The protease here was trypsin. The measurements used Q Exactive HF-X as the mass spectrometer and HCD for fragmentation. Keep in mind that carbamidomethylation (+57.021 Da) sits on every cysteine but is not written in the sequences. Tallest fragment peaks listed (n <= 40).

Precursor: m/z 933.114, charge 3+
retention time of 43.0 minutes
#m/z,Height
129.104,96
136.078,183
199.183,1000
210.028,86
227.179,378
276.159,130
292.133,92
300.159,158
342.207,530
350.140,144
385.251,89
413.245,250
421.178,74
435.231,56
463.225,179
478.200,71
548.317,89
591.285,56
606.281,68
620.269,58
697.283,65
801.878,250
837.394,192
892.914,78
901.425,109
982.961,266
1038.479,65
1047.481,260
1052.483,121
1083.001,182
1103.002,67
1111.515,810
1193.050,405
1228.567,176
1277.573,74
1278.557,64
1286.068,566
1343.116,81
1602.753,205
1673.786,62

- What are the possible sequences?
  IIDAYGAEYQAPNIEEREESNEKE (almost certain, 99%)

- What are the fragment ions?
  199.18: a2
1111.52: y19++
1286.07: y22++
342.21: b3
1193.05: y20++
227.18: b2
982.96: y16++
1047.48: y17++
413.25: b4
801.88: y13++
1602.75: y13
837.39: y14++
136.08: Imm-Y
1083.00: y18++
463.23: IDAY internal
1228.57: y21++
300.16: IDA internal
350.14: DAY internal
276.16: y2
901.43: y15++
292.13: YQ internal
385.25: a4
892.91: y15-NH3++
421.18: EYQ internal
1277.57: y22-NH3++
606.28: y5
1103.00: y19-NH3++
1038.48: y17-H2O++
1278.56: y10
1673.79: y14

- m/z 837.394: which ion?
  The peak at m/z 837.394 belongs to y14++, i.e. the last 14 residues (APNIEEREESNEKE), charge 2+.